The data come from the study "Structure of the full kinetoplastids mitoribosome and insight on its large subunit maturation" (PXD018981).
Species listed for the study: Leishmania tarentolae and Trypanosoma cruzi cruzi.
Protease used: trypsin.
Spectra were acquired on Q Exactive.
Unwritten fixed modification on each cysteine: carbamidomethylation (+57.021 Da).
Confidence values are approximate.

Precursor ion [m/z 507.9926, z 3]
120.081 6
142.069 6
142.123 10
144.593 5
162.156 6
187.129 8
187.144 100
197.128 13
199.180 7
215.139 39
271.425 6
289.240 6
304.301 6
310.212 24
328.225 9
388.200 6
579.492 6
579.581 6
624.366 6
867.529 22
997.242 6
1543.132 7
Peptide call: TIITLLPVVEKAPK
How sure: about even, 60%
Other possibilities: none in contention
Measured neutral mass: 1520.956 Da
Marked peaks:
m/z 187.144: a2
m/z 197.128: b2-18
m/z 215.139: b2
m/z 310.212: b3-18
m/z 328.225: b3
m/z 867.529: y8